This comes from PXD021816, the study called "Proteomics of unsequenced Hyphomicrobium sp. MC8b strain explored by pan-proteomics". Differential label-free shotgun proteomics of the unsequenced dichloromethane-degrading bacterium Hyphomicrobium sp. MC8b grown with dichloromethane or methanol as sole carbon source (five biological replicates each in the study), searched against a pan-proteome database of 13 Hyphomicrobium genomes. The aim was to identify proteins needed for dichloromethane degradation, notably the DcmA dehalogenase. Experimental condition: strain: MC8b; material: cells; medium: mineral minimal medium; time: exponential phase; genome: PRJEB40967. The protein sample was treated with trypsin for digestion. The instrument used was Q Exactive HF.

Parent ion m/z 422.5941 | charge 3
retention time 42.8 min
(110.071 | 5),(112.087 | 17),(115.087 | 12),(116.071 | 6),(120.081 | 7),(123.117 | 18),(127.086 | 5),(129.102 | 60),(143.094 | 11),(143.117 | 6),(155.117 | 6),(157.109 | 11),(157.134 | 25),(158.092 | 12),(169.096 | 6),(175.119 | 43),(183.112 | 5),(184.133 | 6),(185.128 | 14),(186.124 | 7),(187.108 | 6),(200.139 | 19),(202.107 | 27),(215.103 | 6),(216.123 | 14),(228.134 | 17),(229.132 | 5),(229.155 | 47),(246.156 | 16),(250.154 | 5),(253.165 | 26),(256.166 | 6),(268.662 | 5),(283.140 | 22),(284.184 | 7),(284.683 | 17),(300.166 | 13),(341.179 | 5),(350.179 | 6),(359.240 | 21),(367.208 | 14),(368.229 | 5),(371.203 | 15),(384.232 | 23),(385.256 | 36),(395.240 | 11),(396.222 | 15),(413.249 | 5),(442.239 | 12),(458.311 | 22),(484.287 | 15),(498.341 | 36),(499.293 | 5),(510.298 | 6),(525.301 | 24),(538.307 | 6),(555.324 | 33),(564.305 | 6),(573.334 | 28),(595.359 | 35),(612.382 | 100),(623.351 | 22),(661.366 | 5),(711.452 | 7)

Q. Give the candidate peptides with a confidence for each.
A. {"NGKIAAVNLRPL": "almost certain, 99%"}

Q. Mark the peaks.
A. y5 = 612.382; y2 = 229.155; y3 = 385.256; y4 = 498.341; y5-NH3 = 595.359; b6 = 555.324; internal NLR = 384.232; b3-NH3 = 283.140; Imm-R-NH3 = 112.087; b5 = 484.287; b4-NH3 = 396.222; b3 = 300.166; b4-H2O = 395.240; y6 = 711.452; internal IAA = 256.166; b4 = 413.249; y3-NH3 = 368.229